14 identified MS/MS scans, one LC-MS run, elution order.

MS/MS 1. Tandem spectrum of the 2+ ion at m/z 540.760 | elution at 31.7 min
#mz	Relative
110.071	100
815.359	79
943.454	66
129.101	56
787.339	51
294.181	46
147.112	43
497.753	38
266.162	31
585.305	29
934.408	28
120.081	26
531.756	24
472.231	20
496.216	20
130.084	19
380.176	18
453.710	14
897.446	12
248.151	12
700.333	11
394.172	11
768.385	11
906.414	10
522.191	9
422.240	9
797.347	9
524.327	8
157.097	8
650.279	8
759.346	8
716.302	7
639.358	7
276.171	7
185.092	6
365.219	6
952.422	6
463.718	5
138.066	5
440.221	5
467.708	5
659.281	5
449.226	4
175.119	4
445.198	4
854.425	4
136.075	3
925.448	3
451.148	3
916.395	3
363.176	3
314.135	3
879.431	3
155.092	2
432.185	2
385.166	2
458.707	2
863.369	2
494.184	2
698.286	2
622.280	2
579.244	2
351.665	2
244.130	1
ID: HKDDYGAFK
Match confidence: secure
Not ruled out: n/a
Mods: none
Bonds covered: 8 of 8
Protein's organism: Heligmosomoides polygyrus
Fragment ions: 110.071 -> H immonium, 120.081 -> F immonium, 129.101 -> y_1-H2O+, 130.084 -> y_1-NH3+, 136.075 -> Y immonium, 147.112 -> y_1+, 244.130 -> internal KD, 248.151 -> b_2-H2O+, 266.162 -> b_2+, 276.171 -> y_2-H2O+, 294.181 -> y_2+, 363.176 -> b_3-H2O+, 365.219 -> y_3+, 385.166 -> b_7-H2O++, 394.172 -> b_7++, 422.240 -> y_4+, 451.148 -> internal DDYG, 458.707 -> b_8-H2O++, 463.718 -> y_8-NH3++, 467.708 -> b_8++, 472.231 -> y_8++, 496.216 -> b_4+, 531.756 -> p-H2O++, 585.305 -> y_5+, 659.281 -> b_5+, 698.286 -> b_6-H2O+, 700.333 -> y_6+, 716.302 -> b_6+, 759.346 -> a_7+, 787.339 -> b_7+, 797.347 -> y_7-H2O+, 815.359 -> y_7+, 906.414 -> a_8+, 916.395 -> b_8-H2O+, 925.448 -> y_8-H2O+, 934.408 -> b_8+, 943.454 -> y_8+

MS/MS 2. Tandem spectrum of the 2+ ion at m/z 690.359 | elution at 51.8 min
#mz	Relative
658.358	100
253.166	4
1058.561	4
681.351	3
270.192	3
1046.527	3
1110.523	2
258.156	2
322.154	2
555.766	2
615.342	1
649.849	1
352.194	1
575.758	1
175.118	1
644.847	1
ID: LRPYQSLAEM(ox)R
Match confidence: probable
Not ruled out: n/a
Mods: oxidation on M10
Bonds covered: 3 of 10
Protein's organism: Heligmosomoides polygyrus
Fragment ions: 175.118 -> y_1+, 253.166 -> b_2-NH3+, 258.156 -> y_2-CH4SO+, 270.192 -> b_2+, 322.154 -> y_2+, 555.766 -> y_9++, 658.358 -> p-CH4SO++, 681.351 -> p-H2O++, 1046.527 -> y_9-CH4SO+, 1058.561 -> b_9+, 1110.523 -> y_9+

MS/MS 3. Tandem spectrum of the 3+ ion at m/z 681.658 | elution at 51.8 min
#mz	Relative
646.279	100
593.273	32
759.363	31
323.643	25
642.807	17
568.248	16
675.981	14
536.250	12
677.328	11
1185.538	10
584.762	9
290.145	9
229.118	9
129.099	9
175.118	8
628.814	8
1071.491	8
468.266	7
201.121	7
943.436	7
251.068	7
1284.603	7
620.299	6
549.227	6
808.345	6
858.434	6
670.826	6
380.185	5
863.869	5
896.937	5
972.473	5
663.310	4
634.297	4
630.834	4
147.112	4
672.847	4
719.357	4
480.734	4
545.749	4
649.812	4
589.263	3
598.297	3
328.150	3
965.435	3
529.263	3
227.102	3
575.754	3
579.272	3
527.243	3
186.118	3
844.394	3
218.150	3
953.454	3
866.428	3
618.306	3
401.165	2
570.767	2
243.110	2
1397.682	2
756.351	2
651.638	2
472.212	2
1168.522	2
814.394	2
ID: LDGDKPSTEQNVLPSGDDR
Match confidence: secure
Not ruled out: n/a
Mods: none
Bonds covered: 13 of 18
Fragment ions: 175.118 -> y_1+, 201.121 -> a_2+, 229.118 -> b_2+, 243.110 -> internal QN, 290.145 -> y_2+, 323.643 -> y_6++, 380.185 -> y_7++, 401.165 -> b_4+, 527.243 -> b_10-H2O++, 529.263 -> b_5+, 536.250 -> b_10++, 549.227 -> y_5+, 584.762 -> b_11-NH3++, 593.273 -> b_11++, 634.297 -> b_12-NH3++, 642.807 -> b_12++, 646.279 -> y_6+, 675.981 -> p-NH3+++, 759.363 -> y_7+, 814.394 -> b_8+, 858.434 -> y_8+, 943.436 -> b_9+, 965.435 -> y_18++, 972.473 -> y_9+, 1071.491 -> b_10+, 1185.538 -> b_11+, 1284.603 -> b_12+, 1397.682 -> b_13+

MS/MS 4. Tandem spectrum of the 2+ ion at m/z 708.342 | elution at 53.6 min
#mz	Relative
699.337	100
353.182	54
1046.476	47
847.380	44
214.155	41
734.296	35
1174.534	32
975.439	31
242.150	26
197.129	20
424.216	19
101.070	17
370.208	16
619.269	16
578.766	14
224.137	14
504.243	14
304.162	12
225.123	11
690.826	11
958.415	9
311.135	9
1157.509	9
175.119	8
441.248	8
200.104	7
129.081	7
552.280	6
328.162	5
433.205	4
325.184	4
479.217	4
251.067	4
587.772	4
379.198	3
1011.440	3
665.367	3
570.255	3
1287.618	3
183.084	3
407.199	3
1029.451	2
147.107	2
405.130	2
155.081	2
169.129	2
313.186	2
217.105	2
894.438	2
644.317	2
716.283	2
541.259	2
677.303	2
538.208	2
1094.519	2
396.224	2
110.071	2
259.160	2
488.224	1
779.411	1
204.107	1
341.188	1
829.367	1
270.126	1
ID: QLQAQLDDAEER
Match confidence: secure
Not ruled out: n/a
Mods: none
Bonds covered: 11 of 11
Protein's organism: Heligmosomoides polygyrus
Fragment ions: 101.070 -> a_1+, 175.119 -> y_1+, 200.104 -> internal QA, 214.155 -> a_2+, 224.137 -> b_2-H2O+, 225.123 -> b_2-NH3+, 242.150 -> b_2+, 304.162 -> y_2+, 313.186 -> internal LQA, 328.162 -> internal QAQ, 353.182 -> b_3-NH3+, 370.208 -> b_3+, 424.216 -> b_4-NH3+, 433.205 -> y_3+, 441.248 -> b_4+, 479.217 -> y_8-H2O++, 488.224 -> y_8++, 504.243 -> y_4+, 552.280 -> b_5-NH3+, 578.766 -> y_10-H2O++, 587.772 -> y_10++, 619.269 -> y_5+, 644.317 -> y_11++, 665.367 -> b_6-NH3+, 699.337 -> p-H2O++, 716.283 -> y_6-H2O+, 734.296 -> y_6+, 779.411 -> b_7-H2O+, 829.367 -> y_7-H2O+, 847.380 -> y_7+, 894.438 -> b_8-H2O+, 958.415 -> y_8-NH3+, 975.439 -> y_8+, 1029.451 -> y_9-NH3+, 1046.476 -> y_9+, 1094.519 -> b_10-H2O+, 1157.509 -> y_10-NH3+, 1174.534 -> y_10+, 1287.618 -> y_11+

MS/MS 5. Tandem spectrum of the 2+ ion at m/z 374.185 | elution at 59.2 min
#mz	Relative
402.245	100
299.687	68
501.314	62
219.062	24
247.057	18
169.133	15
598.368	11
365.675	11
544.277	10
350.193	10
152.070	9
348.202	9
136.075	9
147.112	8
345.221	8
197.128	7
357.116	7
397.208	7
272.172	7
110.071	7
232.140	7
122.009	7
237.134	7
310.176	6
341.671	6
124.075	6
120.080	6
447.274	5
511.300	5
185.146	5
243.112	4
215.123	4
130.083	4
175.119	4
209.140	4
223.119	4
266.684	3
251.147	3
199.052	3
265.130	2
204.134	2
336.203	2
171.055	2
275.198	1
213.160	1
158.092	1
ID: C(mmts)PVGLGR
Match confidence: secure
Not ruled out: n/a
Mods: methylthio (MMTS) blocking on C1
Bonds covered: 6 of 6
Protein's organism: Heligmosomoides polygyrus
Fragment ions: 122.009 -> a_1+, 158.092 -> y_1-NH3+, 169.133 -> internal PV-CO, 175.119 -> y_1+, 197.128 -> internal PV, 219.062 -> a_2+, 232.140 -> y_2+, 247.057 -> b_2+, 299.687 -> y_6++, 345.221 -> y_3+, 365.675 -> p-NH3++, 402.245 -> y_4+, 501.314 -> y_5+, 598.368 -> y_6+

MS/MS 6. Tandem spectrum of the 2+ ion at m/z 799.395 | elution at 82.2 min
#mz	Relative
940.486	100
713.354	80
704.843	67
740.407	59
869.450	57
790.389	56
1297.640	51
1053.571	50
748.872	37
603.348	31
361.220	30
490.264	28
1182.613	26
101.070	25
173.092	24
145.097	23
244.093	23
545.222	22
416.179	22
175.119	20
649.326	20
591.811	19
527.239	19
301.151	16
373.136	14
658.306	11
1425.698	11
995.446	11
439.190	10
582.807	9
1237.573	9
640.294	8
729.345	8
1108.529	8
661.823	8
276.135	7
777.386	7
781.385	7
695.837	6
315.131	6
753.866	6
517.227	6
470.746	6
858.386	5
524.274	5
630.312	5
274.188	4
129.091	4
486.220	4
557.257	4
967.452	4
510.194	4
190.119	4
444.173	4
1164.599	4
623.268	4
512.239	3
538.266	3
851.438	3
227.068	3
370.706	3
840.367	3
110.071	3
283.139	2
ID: TAQDELAEHLESVR
Match confidence: secure
Not ruled out: n/a
Mods: none
Bonds covered: 13 of 13
Protein's organism: Heligmosomoides polygyrus
Fragment ions: 101.070 -> Q immonium, 110.071 -> H immonium, 145.097 -> a_2+, 173.092 -> b_2+, 175.119 -> y_1+, 244.093 -> internal QD, 274.188 -> y_2+, 283.139 -> b_3-H2O+, 301.151 -> b_3+, 315.131 -> internal AQD, 361.220 -> y_3+, 373.136 -> internal QDE, 416.179 -> b_4+, 444.173 -> internal AQDE, 470.746 -> y_8++, 486.220 -> internal QDEL, 490.264 -> y_4+, 517.227 -> a_5+, 545.222 -> b_5+, 582.807 -> y_10-H2O++, 591.811 -> y_10++, 603.348 -> y_5+, 630.312 -> a_6+, 640.294 -> b_6-H2O+, 649.326 -> y_11++, 658.306 -> b_6+, 704.843 -> y_12-NH3++, 713.354 -> y_12++, 729.345 -> b_7+, 740.407 -> y_6+, 748.872 -> y_13++, 790.389 -> p-H2O++, 851.438 -> y_7-H2O+, 858.386 -> b_8+, 869.450 -> y_7+, 940.486 -> y_8+, 967.452 -> a_9+, 995.446 -> b_9+, 1053.571 -> y_9+, 1108.529 -> b_10+, 1164.599 -> y_10-H2O+, 1182.613 -> y_10+, 1237.573 -> b_11+, 1297.640 -> y_11+, 1425.698 -> y_12+

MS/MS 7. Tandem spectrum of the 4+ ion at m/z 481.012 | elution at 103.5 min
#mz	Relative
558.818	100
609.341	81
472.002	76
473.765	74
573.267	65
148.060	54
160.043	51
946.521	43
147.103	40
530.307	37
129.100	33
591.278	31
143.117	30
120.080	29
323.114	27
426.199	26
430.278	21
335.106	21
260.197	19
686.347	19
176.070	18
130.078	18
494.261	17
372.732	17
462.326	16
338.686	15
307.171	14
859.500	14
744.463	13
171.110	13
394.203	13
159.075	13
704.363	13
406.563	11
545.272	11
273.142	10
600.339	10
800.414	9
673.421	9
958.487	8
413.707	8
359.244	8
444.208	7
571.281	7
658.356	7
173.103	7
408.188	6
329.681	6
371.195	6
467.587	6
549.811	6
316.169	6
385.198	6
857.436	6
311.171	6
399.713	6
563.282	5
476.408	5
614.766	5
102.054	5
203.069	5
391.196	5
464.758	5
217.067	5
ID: EAKDFLTGLSDADKAVLK
Match confidence: secure
Not ruled out: n/a
Mods: none
Bonds covered: 9 of 17
Protein's organism: Heligmosomoides polygyrus
Fragment ions: 102.054 -> a_1+, 120.080 -> F immonium, 159.075 -> internal TG, 260.197 -> y_2+, 311.171 -> b_3-H2O+, 372.732 -> y_7++, 391.196 -> internal KDF, 394.203 -> b_7-H2O++, 406.563 -> y_12+++, 426.199 -> b_4-H2O+, 444.208 -> b_4+, 464.758 -> y_9-H2O++, 473.765 -> y_9++, 530.307 -> y_10++, 549.811 -> y_11-H2O++, 558.818 -> y_11++, 563.282 -> a_5+, 573.267 -> b_5-H2O+, 591.278 -> b_5+, 600.339 -> y_12-H2O++, 609.341 -> y_12++, 673.421 -> y_6+, 686.347 -> b_6-H2O+, 704.363 -> b_6+, 744.463 -> y_7+, 946.521 -> y_9+, 958.487 -> b_9-NH3+

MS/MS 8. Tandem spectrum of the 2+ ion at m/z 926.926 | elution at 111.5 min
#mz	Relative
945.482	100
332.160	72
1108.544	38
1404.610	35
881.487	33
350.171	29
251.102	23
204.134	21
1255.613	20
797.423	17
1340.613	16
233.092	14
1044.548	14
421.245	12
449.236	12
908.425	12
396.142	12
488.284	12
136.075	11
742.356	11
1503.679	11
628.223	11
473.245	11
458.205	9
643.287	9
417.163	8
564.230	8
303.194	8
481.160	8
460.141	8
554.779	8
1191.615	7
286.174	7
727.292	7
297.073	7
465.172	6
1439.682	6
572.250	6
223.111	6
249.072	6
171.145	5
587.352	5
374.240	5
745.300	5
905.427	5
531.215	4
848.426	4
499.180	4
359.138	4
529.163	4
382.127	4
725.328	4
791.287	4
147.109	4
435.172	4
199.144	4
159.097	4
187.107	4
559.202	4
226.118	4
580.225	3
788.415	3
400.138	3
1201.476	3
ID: YSVVC(mmts)FYPNM(ox)VNAVGK
Match confidence: secure
Not ruled out: n/a
Mods: methylthio (MMTS) blocking on C5 and oxidation on M10
Bonds covered: 11 of 15
Protein's organism: Heligmosomoides polygyrus
Fragment ions: 136.075 -> Y immonium, 187.107 -> y_2-NH3+, 199.144 -> internal VV, 204.134 -> y_2+, 223.111 -> a_2+, 233.092 -> b_2-H2O+, 249.072 -> internal VC(mmts), 251.102 -> b_2+, 286.174 -> y_3-NH3+, 297.073 -> internal C(mmts)F, 332.160 -> b_3-H2O+, 350.171 -> b_3+, 359.138 -> internal PNM(ox), 374.240 -> y_4+, 396.142 -> internal VC(mmts)F, 421.245 -> a_4+, 435.172 -> internal SVVC(mmts), 449.236 -> b_4+, 458.205 -> internal PNM(ox)V, 473.245 -> y_9++, 488.284 -> y_5+, 554.779 -> y_10++, 559.202 -> internal VC(mmts)FY, 572.250 -> internal PNM(ox)VN, 580.225 -> b_5-H2O+, 587.352 -> y_6+, 643.287 -> internal PNM(ox)VNA, 727.292 -> b_6-H2O+, 745.300 -> b_6+, 848.426 -> y_8+, 881.487 -> y_9-CH4SO+, 945.482 -> y_9+, 1044.548 -> y_10-CH4SO+, 1108.544 -> y_10+, 1191.615 -> y_11-CH4SO+, 1255.613 -> y_11+, 1340.613 -> y_12-CH4SO+, 1404.610 -> y_12+, 1439.682 -> y_13-CH4SO+, 1503.679 -> y_13+

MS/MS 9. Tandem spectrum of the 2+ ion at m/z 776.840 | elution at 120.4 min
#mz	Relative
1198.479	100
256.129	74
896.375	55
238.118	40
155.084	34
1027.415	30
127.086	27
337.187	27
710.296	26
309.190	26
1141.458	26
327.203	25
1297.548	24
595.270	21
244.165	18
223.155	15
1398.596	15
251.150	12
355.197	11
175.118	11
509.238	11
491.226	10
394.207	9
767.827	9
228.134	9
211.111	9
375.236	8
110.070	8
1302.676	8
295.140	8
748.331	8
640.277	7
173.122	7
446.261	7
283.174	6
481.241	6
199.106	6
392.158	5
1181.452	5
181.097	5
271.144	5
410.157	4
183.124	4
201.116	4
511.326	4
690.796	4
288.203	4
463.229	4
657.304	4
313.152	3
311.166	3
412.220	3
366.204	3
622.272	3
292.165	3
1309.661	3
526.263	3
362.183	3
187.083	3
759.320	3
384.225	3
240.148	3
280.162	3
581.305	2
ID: GPTVGNMWDC(mmts)ASLR
Match confidence: secure
Not ruled out: n/a
Mods: methylthio (MMTS) blocking on C10
Bonds covered: 12 of 13
Protein's organism: Heligmosomoides polygyrus
Fragment ions: 127.086 -> a_2+, 155.084 -> b_2+, 175.118 -> y_1+, 181.097 -> internal PT-H2O, 199.106 -> internal PT, 228.134 -> a_3+, 238.118 -> b_3-H2O+, 256.129 -> b_3+, 288.203 -> y_2+, 327.203 -> a_4+, 337.187 -> b_4-H2O+, 355.197 -> b_4+, 375.236 -> y_3+, 384.225 -> a_5+, 394.207 -> b_5-H2O+, 412.220 -> b_5+, 509.238 -> b_6-NH3+, 526.263 -> b_6+, 595.270 -> y_5+, 640.277 -> b_7-NH3+, 657.304 -> b_7+, 690.796 -> y_12-H2O++, 710.296 -> y_6+, 748.331 -> y_13++, 767.827 -> p-H2O++, 896.375 -> y_7+, 1027.415 -> y_8+, 1141.458 -> y_9+, 1181.452 -> y_10-NH3+, 1198.479 -> y_10+, 1297.548 -> y_11+, 1398.596 -> y_12+

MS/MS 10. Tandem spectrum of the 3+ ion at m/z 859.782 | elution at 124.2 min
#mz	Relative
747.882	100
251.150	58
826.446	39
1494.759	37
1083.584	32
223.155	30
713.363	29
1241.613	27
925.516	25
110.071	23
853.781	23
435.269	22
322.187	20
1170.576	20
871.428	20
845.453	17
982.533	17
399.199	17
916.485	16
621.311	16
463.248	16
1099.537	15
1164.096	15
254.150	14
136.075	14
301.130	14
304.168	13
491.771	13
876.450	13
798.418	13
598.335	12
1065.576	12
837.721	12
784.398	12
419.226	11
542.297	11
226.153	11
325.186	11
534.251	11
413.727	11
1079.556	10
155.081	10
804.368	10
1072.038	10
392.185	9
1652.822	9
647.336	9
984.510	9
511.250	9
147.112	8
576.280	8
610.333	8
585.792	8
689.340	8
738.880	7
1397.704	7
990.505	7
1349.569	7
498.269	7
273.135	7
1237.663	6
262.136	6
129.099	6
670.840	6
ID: HLALYDIVGTPGVAADLSHIDSNAK
Match confidence: secure
Not ruled out: n/a
Mods: none
Bonds covered: 21 of 24
Fragment ions: 110.071 -> H immonium, 136.075 -> Y immonium, 147.112 -> y_1+, 155.081 -> internal PG, 223.155 -> a_2+, 251.150 -> b_2+, 254.150 -> internal PGV, 322.187 -> b_3+, 325.186 -> internal PGVA, 392.185 -> internal LYD, 413.727 -> b_7++, 419.226 -> y_4+, 435.269 -> b_4+, 491.771 -> b_9++, 511.250 -> internal PGVAAD, 534.251 -> y_5+, 542.297 -> b_10++, 585.792 -> y_11++, 598.335 -> b_5+, 610.333 -> b_12-H2O++, 621.311 -> y_12++, 647.336 -> y_6+, 670.840 -> y_13++, 713.363 -> b_6+, 738.880 -> y_15-H2O++, 747.882 -> y_15++, 784.398 -> y_7+, 826.446 -> b_7+, 853.781 -> p-H2O+++, 871.428 -> y_8+, 876.450 -> y_18++, 925.516 -> b_8+, 982.533 -> b_9+, 984.510 -> y_9+, 990.505 -> y_20++, 1065.576 -> b_10-H2O+, 1072.038 -> y_21++, 1083.584 -> b_10+, 1099.537 -> y_10+, 1164.096 -> y_23++, 1170.576 -> y_11+, 1237.663 -> b_12+, 1241.613 -> y_12+, 1397.704 -> y_14+, 1494.759 -> y_15+, 1652.822 -> y_17+

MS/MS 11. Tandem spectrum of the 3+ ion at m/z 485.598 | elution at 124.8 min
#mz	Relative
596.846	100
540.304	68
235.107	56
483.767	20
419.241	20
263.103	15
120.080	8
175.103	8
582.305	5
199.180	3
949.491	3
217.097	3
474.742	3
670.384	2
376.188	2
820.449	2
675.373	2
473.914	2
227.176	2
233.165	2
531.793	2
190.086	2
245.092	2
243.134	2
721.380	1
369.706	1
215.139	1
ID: DFLLEVRPYFR
Match confidence: secure
Not ruled out: n/a
Mods: none
Bonds covered: 7 of 10
Protein's organism: Heligmosomoides polygyrus
Fragment ions: 120.080 -> F immonium, 199.180 -> internal LL-CO, 215.139 -> internal LE-CO, 227.176 -> internal LL, 235.107 -> a_2+, 243.134 -> internal LE, 245.092 -> b_2-H2O+, 263.103 -> b_2+, 369.706 -> y_5++, 376.188 -> b_3+, 419.241 -> y_6++, 483.767 -> y_7++, 531.793 -> y_8-NH3++, 540.304 -> y_8++, 582.305 -> y_4+, 596.846 -> y_9++, 670.384 -> y_10++, 721.380 -> y_5-NH3+, 820.449 -> y_6-NH3+, 949.491 -> y_7-NH3+

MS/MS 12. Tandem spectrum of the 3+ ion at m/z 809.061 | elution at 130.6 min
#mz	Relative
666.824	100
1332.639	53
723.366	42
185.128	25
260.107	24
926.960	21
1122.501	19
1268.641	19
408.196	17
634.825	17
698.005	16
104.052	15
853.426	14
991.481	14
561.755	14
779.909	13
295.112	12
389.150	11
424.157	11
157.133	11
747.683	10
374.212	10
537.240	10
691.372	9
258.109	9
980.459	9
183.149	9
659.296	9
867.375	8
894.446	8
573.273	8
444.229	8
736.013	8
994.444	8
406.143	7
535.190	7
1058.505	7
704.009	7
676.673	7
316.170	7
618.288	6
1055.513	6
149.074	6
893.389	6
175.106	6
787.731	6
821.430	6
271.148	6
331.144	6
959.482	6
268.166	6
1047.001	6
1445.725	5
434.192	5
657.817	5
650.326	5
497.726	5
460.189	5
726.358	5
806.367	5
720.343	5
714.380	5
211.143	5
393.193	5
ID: LAMQEFM(ox)ILPIGATSFHEAM(ox)R
Match confidence: secure
Not ruled out: n/a
Mods: oxidation on M7 and oxidation on M20
Bonds covered: 14 of 20
Protein's organism: Heligmosomoides polygyrus
Fragment ions: 104.052 -> M immonium, 157.133 -> a_2+, 183.149 -> internal LP-CO, 185.128 -> b_2+, 211.143 -> internal LP, 258.109 -> internal QE, 260.107 -> internal MQ, 268.166 -> internal PIG, 295.112 -> internal FM(ox), 316.170 -> b_3+, 331.144 -> internal AMQ, 374.212 -> internal M(ox)IL, 389.150 -> internal MQE, 393.193 -> y_3+, 406.143 -> internal EFM(ox)-H2O, 408.196 -> internal FM(ox)I, 424.157 -> internal EFM(ox), 444.229 -> b_4+, 460.189 -> internal AMQE, 497.726 -> y_8++, 537.240 -> internal EFM(ox)I, 561.755 -> y_10++, 573.273 -> b_5+, 634.825 -> y_12-CH4SO++, 657.817 -> y_12-H2O++, 659.296 -> y_5+, 666.824 -> y_12++, 704.009 -> y_18+++, 720.343 -> b_6+, 723.366 -> y_13++, 779.909 -> y_14++, 787.731 -> p-CH4SO+++, 806.367 -> y_6+, 821.430 -> y_15-CH4SO++, 853.426 -> y_15++, 867.375 -> b_7+, 893.389 -> y_7+, 926.960 -> y_16++, 959.482 -> y_17-CH4SO++, 980.459 -> b_8+, 991.481 -> y_17++, 994.444 -> y_8+, 1047.001 -> y_18-NH3++, 1055.513 -> y_18++, 1058.505 -> y_10-CH4SO+, 1122.501 -> y_10+, 1268.641 -> y_12-CH4SO+, 1332.639 -> y_12+, 1445.725 -> y_13+

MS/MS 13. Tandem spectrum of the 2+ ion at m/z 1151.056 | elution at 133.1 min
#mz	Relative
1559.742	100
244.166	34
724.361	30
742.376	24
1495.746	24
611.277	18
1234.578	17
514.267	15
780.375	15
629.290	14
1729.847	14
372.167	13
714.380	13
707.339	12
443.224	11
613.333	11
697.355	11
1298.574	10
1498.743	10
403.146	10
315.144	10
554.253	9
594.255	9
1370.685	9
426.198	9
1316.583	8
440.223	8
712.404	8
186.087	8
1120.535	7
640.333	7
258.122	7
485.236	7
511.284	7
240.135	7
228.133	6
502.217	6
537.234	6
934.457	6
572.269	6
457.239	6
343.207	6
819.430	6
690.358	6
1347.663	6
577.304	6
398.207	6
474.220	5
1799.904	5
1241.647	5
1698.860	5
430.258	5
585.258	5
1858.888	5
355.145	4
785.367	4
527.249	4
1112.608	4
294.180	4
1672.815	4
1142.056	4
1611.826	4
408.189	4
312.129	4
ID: GSINAEGLPDINWDELM(ox)SVPK
Match confidence: secure
Not ruled out: n/a
Mods: oxidation on M17
Bonds covered: 11 of 20
Fragment ions: 186.087 -> internal NA, 228.133 -> internal IN, 240.135 -> b_3-H2O+, 244.166 -> y_2+, 426.198 -> b_5-NH3+, 443.224 -> b_5+, 554.253 -> b_6-H2O+, 572.269 -> b_6+, 577.304 -> y_5+, 611.277 -> b_7-H2O+, 629.290 -> b_7+, 714.380 -> a_8+, 724.361 -> b_8-H2O+, 742.376 -> b_8+, 780.375 -> y_13++, 819.430 -> y_7+, 934.457 -> y_8+, 1120.535 -> y_9+, 1142.056 -> p-H2O++, 1234.578 -> y_10+, 1347.663 -> y_11+, 1495.746 -> y_13-CH4SO+, 1559.742 -> y_13+, 1672.815 -> y_14+, 1729.847 -> y_15+, 1858.888 -> y_16+

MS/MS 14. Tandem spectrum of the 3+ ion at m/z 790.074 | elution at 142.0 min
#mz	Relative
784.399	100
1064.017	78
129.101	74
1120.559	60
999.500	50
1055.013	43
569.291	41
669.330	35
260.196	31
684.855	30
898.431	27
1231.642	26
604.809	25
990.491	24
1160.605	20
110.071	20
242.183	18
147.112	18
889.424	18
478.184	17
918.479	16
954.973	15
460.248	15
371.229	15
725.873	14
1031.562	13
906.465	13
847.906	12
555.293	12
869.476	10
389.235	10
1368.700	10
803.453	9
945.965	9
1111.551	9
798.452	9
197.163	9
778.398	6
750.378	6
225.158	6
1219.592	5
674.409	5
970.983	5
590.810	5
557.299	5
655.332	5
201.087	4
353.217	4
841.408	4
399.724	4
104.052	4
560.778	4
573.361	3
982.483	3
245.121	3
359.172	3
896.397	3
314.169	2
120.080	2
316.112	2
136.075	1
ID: KLEGELQAMHAELDETLAELK
Match confidence: secure
Not ruled out: n/a
Mods: none
Bonds covered: 19 of 20
Protein's organism: Heligmosomoides polygyrus
Fragment ions: 104.052 -> M immonium, 110.071 -> H immonium, 129.101 -> y_1-H2O+, 147.112 -> y_1+, 201.087 -> internal AE, 225.158 -> b_2-NH3+, 260.196 -> y_2+, 314.169 -> internal AEL, 316.112 -> internal EGE, 353.217 -> b_3-H2O+, 371.229 -> b_3+, 399.724 -> b_7++, 557.299 -> b_5+, 560.778 -> b_10-NH3++, 569.291 -> b_10++, 573.361 -> y_5+, 604.809 -> b_11++, 669.330 -> b_12++, 674.409 -> y_6+, 684.855 -> y_12++, 725.873 -> b_13++, 750.378 -> y_13++, 784.399 -> p-NH3+++, 803.453 -> y_7+, 841.408 -> y_15-NH3++, 847.906 -> b_15++, 869.476 -> b_8+, 889.424 -> b_16-H2O++, 898.431 -> b_16++, 906.465 -> y_16++, 918.479 -> y_8+, 945.965 -> b_17-H2O++, 954.973 -> b_17++, 970.983 -> y_17++, 990.491 -> b_18++, 999.500 -> y_18++, 1031.562 -> y_9+, 1055.013 -> b_19++, 1064.017 -> y_19++, 1111.551 -> b_20++, 1120.559 -> y_20++, 1160.605 -> y_10+, 1231.642 -> y_11+, 1368.700 -> y_12+

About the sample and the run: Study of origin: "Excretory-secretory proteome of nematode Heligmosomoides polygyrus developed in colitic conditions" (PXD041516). Species of origin: Heligmosomoides polygyrus bakeri. L4 larvae collected 6 days post infection, cultured in vitro by sex; excretory-secretory proteins trypsin digested; LC-MS/MS on LTQ Orbitrap Elite (HCD); Mascot search against NCBInr Nematoda. Sample conditions: material: excretory-secretory products; time: L4 stage (6 days post infection). Digested with trypsin. The measurements were made on LTQ Orbitrap Elite.